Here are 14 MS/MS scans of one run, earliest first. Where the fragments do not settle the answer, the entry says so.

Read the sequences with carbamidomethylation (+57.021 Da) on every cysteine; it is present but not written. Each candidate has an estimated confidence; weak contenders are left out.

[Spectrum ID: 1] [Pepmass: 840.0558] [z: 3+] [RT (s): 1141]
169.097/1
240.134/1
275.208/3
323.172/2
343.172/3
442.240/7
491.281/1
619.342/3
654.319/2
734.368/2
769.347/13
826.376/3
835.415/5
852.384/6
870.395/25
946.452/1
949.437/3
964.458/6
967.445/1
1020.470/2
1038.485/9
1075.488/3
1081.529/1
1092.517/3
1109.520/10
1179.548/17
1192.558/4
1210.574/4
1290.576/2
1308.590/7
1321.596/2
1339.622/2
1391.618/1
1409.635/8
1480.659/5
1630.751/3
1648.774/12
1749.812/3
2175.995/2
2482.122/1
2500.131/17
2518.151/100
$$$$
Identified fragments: 275.208: y2, 491.281: y4, 619.342: y5, 734.368: y6, 835.415: y7, 964.458: y8, 1092.517: y9, 1179.548: y10, 1308.590: y11, 1409.635: y12, 1648.774: y15, 1749.812: y16, 2175.995: y20, 343.172: b3, 442.240: b4, 654.319: b6, 769.347: b7, 870.395: b8, 967.445: b9, 1038.485: b10, 1109.520: b11, 1210.574: b12, 1339.622: b13, 946.452: y8-H2O, 1075.488: y9-NH3, 1290.576: y11-H2O, 1391.618: y12-H2O, 1630.751: y15-H2O, 852.384: b8-H2O, 949.437: b9-H2O, 1020.470: b10-H2O, 1192.558: b12-H2O, 1321.596: b13-H2O, 1081.529: a11, 2518.151: p, 169.097: PA internal, 240.134: PAA internal
Possible identities:
* RADVPDDTPAATESQETDQTDKK 99%
Observed mass: 2517.146 Da

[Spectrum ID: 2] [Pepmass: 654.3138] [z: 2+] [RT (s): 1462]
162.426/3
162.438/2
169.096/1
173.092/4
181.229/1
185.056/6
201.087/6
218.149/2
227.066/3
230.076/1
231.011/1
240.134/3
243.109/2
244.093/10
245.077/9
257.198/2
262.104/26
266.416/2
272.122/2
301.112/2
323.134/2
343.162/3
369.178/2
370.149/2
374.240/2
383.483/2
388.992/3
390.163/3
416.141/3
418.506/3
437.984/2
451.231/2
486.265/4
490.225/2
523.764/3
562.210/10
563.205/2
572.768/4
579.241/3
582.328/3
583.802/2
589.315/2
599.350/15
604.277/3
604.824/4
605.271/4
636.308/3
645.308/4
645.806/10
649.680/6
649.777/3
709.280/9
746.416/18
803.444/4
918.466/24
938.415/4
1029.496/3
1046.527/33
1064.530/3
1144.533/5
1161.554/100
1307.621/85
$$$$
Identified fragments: 262.104: y2, 390.163: y4, 562.210: y6, 709.280: y7, 257.198: b2, 486.265: b4, 599.350: b5, 746.416: b6, 803.444: b7, 918.466: b8, 1046.527: b10, 523.764: b10(2+), 1161.554: b11, 244.093: y2-H2O, 245.077: y2-NH3, 582.328: b5-NH3, 1029.496: b10-NH3, 1144.533: b11-NH3, 572.768: b11-NH3(2+), 645.308: p-H2O(2+), 645.806: p-NH3(2+), 1307.621: p, 230.076: ND internal, 301.112: GDGA internal, 343.162: NDI internal
Possible identities:
* KKNDIFGDGADQ 99%
Observed mass: 1306.613 Da

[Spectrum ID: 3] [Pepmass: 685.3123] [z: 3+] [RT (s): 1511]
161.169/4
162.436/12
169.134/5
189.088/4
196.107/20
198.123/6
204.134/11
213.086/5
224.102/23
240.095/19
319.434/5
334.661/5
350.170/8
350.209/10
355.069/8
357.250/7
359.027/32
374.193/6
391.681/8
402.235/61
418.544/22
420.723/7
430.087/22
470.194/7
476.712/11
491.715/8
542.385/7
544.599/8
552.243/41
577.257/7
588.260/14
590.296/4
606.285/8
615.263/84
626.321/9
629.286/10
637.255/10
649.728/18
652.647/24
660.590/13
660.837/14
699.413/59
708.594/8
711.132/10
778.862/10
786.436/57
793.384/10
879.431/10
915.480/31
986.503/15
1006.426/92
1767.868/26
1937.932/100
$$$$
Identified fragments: 204.134: y2, 402.235: y4, 350.209: y7(2+), 786.436: y8, 915.480: y9, 1767.868: y17-H2O
Possible identities:
* S[Phospho]TSKEFGHNAESPVTPTGK 45%
* STS[Phospho]KEFGHNAESPVTPTGK 35%
* ST[Phospho]SKEFGHNAESPVTPTGK 10%
The site of the modification is ambiguous.
Observed mass: 2052.915 Da

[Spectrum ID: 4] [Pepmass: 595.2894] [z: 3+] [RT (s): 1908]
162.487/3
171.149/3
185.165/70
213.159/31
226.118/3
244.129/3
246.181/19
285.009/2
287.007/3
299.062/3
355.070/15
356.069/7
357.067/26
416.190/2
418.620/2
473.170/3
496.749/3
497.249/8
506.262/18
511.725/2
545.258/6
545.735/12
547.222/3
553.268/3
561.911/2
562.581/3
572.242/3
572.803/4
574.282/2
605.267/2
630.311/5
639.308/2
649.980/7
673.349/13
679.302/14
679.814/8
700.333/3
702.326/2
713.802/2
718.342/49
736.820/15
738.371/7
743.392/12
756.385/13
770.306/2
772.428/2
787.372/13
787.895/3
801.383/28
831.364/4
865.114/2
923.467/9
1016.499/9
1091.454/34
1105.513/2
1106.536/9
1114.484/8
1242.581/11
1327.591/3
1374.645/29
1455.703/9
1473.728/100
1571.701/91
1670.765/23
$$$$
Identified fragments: 246.181: y2, 506.262: y4, 718.342: y6, 1114.484: y9, 1242.581: y10, 679.302: y11(2+), 736.820: y12(2+), 1571.701: y13, 1670.765: y14, 213.159: b2, 700.333: y6-H2O, 801.383: y7-H3PO4, 1016.499: y9-H3PO4, 572.803: y10-H3PO4(2+), 630.311: y11-H3PO4(2+), 1374.645: y12-H3PO4, 1473.728: y13-H3PO4, 185.165: a2, 244.129: DK internal, 473.170: PDME internal
Possible identities:
* IVVDDKSKT[Phospho]PDMEVK 95%
Observed mass: 1782.846 Da

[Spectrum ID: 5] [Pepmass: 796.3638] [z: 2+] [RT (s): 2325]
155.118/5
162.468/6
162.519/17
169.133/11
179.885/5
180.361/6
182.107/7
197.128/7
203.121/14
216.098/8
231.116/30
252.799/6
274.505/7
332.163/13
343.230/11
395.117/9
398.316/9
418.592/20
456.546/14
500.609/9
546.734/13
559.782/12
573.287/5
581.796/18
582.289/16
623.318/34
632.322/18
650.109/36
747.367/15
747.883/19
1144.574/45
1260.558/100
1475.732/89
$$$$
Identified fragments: 343.230: y3, 1260.558: y11, 231.116: b2, 332.163: b3, 581.796: y11-H3PO4(2+), 632.322: y12-H3PO4(2+), 203.121: a2, 747.367: p-H3PO4(2+)
Possible identities:
* VMTPVTS[Phospho]GKTS[Phospho]PVK 20%
* VMTPVT[Phospho]SGKTS[Phospho]PVK 15%
* VMTPVTSGKT[Phospho]S[Phospho]PVK 10%
* VMTPVTS[Phospho]GKT[Phospho]SPVK 5%
The site of the modification is ambiguous.
Observed mass: 1590.713 Da

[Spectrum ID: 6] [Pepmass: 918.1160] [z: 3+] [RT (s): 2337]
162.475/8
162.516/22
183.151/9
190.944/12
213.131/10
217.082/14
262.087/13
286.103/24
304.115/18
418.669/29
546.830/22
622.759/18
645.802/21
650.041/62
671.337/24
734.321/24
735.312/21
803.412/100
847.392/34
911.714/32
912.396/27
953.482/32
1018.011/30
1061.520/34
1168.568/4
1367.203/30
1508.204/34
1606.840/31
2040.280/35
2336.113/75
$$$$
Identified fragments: 671.337: y7, 803.412: y15(2+), 953.482: y18(2+), 2336.113: y23, 1168.568: y23(2+), 217.082: b2, 304.115: b3, 847.392: b9, 286.103: b3-H2O
Possible identities:
* SESISQSGAAQTPPMQRPVEPQGGQGK 60%
Observed mass: 2751.326 Da

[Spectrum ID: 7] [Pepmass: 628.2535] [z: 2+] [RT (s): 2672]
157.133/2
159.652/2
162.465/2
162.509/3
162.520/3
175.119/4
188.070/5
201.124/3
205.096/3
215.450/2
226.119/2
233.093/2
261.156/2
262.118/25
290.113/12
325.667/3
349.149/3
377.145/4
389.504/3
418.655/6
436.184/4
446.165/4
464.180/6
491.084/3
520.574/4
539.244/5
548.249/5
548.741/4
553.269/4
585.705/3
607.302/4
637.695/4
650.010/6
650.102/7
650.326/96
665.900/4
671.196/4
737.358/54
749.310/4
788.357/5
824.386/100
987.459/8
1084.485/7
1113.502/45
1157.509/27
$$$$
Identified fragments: 175.119: y1, 553.269: y5, 650.326: y6, 325.667: y6(2+), 737.358: y7, 824.386: y8, 987.459: y9, 205.096: GF internal
Possible identities:
* TS[Phospho]YSSPSSGFR 60%
* T[Phospho]SYSSPSSGFR 40%
The site of the modification is ambiguous.
Observed mass: 1254.492 Da

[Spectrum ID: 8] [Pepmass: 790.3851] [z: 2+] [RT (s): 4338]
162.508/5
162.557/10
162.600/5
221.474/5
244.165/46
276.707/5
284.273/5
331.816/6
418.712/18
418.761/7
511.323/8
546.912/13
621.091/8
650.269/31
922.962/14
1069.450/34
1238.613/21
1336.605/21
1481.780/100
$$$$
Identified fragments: 244.165: y2, 511.323: y5, 1069.450: b9, 1336.605: b12, 1238.613: b12-H3PO4
Possible identities:
* RNSWS[Phospho]SSALPAVPK 15%
* RNSWSSS[Phospho]ALPAVPK 15%
* RNSWSS[Phospho]SALPAVPK 15%
* RNS[Phospho]WSSSALPAVPK 15%
The site of the modification is ambiguous.
Observed mass: 1578.756 Da

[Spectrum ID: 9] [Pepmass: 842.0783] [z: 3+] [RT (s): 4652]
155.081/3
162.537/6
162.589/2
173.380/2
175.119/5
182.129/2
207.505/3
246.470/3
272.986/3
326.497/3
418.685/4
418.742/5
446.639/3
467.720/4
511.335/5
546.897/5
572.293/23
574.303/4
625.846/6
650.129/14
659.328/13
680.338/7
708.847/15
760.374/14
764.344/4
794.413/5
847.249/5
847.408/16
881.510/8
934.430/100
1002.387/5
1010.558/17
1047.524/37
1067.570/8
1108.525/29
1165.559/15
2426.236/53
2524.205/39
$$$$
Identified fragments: 175.119: y1, 572.293: y4, 659.328: y5, 760.374: y6, 847.408: y7, 934.430: y8, 467.720: y8(2+), 1047.524: y9, 680.338: y12(2+), 708.847: y13(2+), 511.335: b4, 1108.525: b9, 1165.559: b10, 881.510: b8-H3PO4, 1010.558: b9-H3PO4, 1067.570: b10-H3PO4, 2524.205: p, 155.081: GP internal
Possible identities:
* RLQLS[Phospho]TSLEGPSQISSTSPYHR 45%
* RLQLSTS[Phospho]LEGPSQISSTSPYHR 30%
* RLQLST[Phospho]SLEGPSQISSTSPYHR 25%
The site of the modification is ambiguous.
Observed mass: 2523.213 Da

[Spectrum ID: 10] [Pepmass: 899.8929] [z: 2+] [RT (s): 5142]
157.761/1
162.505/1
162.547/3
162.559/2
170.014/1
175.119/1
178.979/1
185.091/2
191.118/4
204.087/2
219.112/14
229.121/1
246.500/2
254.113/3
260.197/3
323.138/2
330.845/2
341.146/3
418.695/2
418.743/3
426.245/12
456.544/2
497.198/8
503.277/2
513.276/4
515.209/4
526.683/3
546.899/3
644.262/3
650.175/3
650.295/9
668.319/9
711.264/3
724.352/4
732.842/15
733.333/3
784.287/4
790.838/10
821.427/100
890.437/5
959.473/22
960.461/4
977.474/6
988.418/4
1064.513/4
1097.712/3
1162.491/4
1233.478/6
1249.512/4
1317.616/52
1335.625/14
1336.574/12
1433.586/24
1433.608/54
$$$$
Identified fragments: 175.119: y1, 426.245: y4, 513.276: y5, 821.427: y8, 988.418: y9, 1162.491: y11, 1249.512: y12, 1433.608: y14, 790.838: y15(2+), 219.112: b2, 890.437: y9-H3PO4, 977.474: y10-H3PO4, 1064.513: y11-H3PO4, 1335.625: y14-H3PO4, 668.319: y14-H3PO4(2+), 191.118: a2, 185.091: PS internal
Possible identities:
* FAFPSSSSS[Phospho]PPNSPGPR 99%
Observed mass: 1797.771 Da

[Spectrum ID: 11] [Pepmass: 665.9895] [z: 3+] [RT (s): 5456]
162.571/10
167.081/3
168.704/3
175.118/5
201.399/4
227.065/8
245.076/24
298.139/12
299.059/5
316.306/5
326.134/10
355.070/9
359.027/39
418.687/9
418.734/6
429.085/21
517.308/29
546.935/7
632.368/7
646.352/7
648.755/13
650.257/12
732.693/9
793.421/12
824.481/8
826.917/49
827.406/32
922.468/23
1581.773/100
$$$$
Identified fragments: 175.118: y1, 517.308: y5, 646.352: y6, 793.421: y7, 922.468: y8, 1581.773: y14, 826.917: y15(2+), 245.076: b2, 227.065: b2-H2O, 326.134: b3-H2O
Possible identities:
* EDVASDESLKEFEGATLR 90%
Observed mass: 1994.947 Da

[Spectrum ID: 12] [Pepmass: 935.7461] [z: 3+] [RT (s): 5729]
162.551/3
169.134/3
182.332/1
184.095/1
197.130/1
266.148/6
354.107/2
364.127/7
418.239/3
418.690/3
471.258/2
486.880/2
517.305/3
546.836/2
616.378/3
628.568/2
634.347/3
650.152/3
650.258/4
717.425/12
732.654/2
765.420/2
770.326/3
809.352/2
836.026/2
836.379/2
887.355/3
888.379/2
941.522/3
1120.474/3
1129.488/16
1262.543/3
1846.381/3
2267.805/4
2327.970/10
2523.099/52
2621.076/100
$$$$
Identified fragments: 418.239: y4, 517.305: y5, 616.378: y6, 717.425: y7, 941.522: y9, 471.258: y9(2+), 1129.488: y21(2+), 1262.543: y23(2+), 2621.076: y24, 1120.474: y21-H2O(2+), 2523.099: y24-H3PO4, 634.347: b7-H3PO4, 169.134: PV-CO internal, 197.130: PV internal, 364.127: PVS[Phospho] internal
Possible identities:
* AIPVS[Phospho]PSALEEDDDDDDSHTVVATAR 90%
Observed mass: 2804.216 Da

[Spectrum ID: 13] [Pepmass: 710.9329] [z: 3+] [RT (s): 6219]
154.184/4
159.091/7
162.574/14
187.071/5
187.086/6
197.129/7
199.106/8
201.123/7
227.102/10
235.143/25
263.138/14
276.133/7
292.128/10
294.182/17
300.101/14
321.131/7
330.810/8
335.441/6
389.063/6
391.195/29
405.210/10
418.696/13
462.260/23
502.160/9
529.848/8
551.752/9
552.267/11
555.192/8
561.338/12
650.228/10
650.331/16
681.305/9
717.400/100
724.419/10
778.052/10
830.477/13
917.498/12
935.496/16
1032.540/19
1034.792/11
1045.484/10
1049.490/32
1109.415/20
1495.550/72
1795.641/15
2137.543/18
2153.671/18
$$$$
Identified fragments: 294.182: y2, 552.267: y4, 681.305: y5, 263.138: b2, 391.195: b3, 405.210: y3-H2O, 1109.415: y9-H3PO4, 1495.550: y12-H3PO4, 235.143: a2, 502.160: PECD internal
Possible identities:
* VYQFPECDS[Phospho]DEEEEFK 90%
Observed mass: 2129.777 Da

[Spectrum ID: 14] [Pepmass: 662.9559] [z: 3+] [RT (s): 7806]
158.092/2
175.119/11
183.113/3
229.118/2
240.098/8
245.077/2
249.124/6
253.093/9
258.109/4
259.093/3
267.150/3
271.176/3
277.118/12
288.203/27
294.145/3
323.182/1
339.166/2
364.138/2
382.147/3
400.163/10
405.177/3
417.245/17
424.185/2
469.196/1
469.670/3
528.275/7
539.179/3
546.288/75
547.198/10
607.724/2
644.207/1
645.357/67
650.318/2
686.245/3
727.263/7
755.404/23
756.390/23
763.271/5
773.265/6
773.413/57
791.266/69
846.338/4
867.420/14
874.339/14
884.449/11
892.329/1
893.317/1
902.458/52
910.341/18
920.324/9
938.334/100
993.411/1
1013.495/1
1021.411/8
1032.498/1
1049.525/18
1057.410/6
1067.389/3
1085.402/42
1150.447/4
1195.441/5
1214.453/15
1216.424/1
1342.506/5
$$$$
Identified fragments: 175.119: y1, 288.203: y2, 417.245: y3, 546.288: y4, 645.357: y5, 323.182: y5(2+), 773.413: y6, 902.458: y7, 1049.525: y8, 253.093: b2, 400.163: b3, 547.198: b4, 791.266: b6, 938.334: b7, 469.670: b7(2+), 1085.402: b8, 1214.453: b9, 607.724: b9(2+), 1342.506: b10, 158.092: y1-NH3, 271.176: y2-NH3, 528.275: y4-H2O, 755.404: y6-H2O, 756.390: y6-NH3, 884.449: y7-H2O, 1032.498: y8-NH3, 382.147: b3-H2O, 644.207: b5-H2O, 727.263: b6-CH4SO, 874.339: b7-CH4SO, 920.324: b7-H2O, 1021.411: b8-CH4SO, 1067.389: b8-H2O, 1150.447: b9-CH4SO, 763.271: a6, 910.341: a7, 1057.410: a8, 229.118: VE internal, 240.098: EQ-H2O internal, 245.077: DE internal, 249.124: EF-CO internal, 258.109: EQ internal, 259.093: EE internal, 277.118: EF internal, 405.177: FEQ internal, 424.185: EFF internal, 539.179: FM[Oxidation]DE internal
Possible identities:
* DHFM[Oxidation]DEFFEQVEEIR 98%
Observed mass: 1985.846 Da

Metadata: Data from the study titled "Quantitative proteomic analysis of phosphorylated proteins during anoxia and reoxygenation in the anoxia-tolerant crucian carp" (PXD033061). The sample analysed here came from Carassius carassius. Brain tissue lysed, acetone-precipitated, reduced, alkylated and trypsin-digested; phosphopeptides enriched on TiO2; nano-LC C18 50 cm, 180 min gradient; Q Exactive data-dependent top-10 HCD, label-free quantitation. Experimental condition: material: brain; extract: phosphopeptides (TiO2 enrichment). The protease here was trypsin. The measurements were made on Q Exactive.